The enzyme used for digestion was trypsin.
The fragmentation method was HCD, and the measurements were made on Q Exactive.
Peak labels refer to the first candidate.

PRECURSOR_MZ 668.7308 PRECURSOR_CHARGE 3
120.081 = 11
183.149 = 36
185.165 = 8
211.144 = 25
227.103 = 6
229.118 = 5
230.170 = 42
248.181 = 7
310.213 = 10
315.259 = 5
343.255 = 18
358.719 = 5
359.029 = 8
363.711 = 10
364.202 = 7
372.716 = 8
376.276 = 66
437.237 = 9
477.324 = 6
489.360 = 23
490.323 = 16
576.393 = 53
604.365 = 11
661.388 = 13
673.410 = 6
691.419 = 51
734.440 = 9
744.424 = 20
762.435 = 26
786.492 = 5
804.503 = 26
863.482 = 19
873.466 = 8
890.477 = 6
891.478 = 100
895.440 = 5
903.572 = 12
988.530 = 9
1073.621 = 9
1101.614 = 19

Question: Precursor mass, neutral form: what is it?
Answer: The calculation (m/z − 1.00728) × 3 returns 2003.171 Da.

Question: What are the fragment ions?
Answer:
120.081 → imm. F
183.149 → int PI-CO
211.144 → int PI
227.103 → int EP
229.118 → int LD
230.170 → cleaved tag
310.213 → int PIV
315.259 → a1
343.255 → b1
376.276 → y1
489.360 → y2
490.323 → b2
576.393 → y3
604.365 → b3
661.388 → b4
673.410 → y4-H2O
691.419 → y4
734.440 → a5
744.424 → b5-H2O
762.435 → b5
786.492 → y5-H2O
804.503 → y5
863.482 → a6
873.466 → b6-H2O
891.478 → b6
903.572 → y6
988.530 → b7
1073.621 → a8
1101.614 → b8

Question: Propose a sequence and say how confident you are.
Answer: (tmt)-LFNGTEPIVLDSLK(tmt)
Conf.: 99%
Close rivals: none

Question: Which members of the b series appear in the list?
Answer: b1, b2, b3, b4, b5, b6, b7 and b8.

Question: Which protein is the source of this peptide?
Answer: BTB/POZ domain-containing protein KCTD15 (KCTD15, Q96SI1), residues 85 to 98.